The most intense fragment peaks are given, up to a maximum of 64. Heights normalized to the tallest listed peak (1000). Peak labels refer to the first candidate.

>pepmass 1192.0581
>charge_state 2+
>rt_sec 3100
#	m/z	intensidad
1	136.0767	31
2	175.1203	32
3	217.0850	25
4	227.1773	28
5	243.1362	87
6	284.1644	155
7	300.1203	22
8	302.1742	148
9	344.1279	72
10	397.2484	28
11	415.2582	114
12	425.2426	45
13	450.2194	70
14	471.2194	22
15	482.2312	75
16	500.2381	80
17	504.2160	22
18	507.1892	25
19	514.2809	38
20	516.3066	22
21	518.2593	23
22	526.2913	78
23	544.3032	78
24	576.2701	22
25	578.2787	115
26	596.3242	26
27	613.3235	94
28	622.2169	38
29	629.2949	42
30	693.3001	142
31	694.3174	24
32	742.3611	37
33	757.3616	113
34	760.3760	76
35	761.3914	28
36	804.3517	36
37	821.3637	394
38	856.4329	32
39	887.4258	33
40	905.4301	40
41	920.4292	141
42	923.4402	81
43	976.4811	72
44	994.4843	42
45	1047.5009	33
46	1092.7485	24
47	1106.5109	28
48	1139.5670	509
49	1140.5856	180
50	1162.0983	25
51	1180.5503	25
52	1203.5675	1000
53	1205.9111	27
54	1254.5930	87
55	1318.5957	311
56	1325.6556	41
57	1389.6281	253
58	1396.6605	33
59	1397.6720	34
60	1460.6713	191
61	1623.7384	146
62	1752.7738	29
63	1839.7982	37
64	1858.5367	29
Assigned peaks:
ion	m/z
y1 +R	175.1203
y3 +M(ox)Q	450.2194
y4 +Q	578.2787
y5 +D	693.3001
y6 +Q	821.3637
y7 +V	920.4292
y8 +W	1106.5109
y9 +P	1203.5675
y10 +D	1318.5957
y11 +A	1389.6281
y12 +A	1460.6713
y13 +Y	1623.7384
y14 +E	1752.7738
y15 +S	1839.7982
b3 +TSL	302.1742
b4 +L	415.2582
b5 +E	544.3032
b7 +SE	760.3760
b8 +Y	923.4402
b9 +A	994.4843
b11 +AD	1180.5503
y4-CH4SO	514.2809
y6-CH4SO	757.3616
y6-NH3	804.3517
y7-CH4SO	856.4329
y9-CH4SO	1139.5670
y10-CH4SO	1254.5930
b3-H2O	284.1644
b4-H2O	397.2484
b5-H2O	526.2913
b6-H2O	613.3235
b7-H2O	742.3611
b8-H2O	905.4301
b9-H2O	976.4811
b10-H2O	1047.5009
a5	516.3066
int ES	217.0850
int LL	227.1773
int LE	243.1362
imm Y	136.0767
Plausible peptides:
  TSLLESEYAADPWVQDQM(ox)QR, 99%
Modifications: oxidation on M18
Precursor mass error: +9.2 ppm
Bonds covered: 16 of 19
From protein: NudC domain-containing protein 2 (NUDCD2, Q8WVJ2)
Position in protein: 101-120
Measured neutral mass: 2382.102 Da

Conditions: Derived from Homo sapiens. Acquired with HCD fragmentation.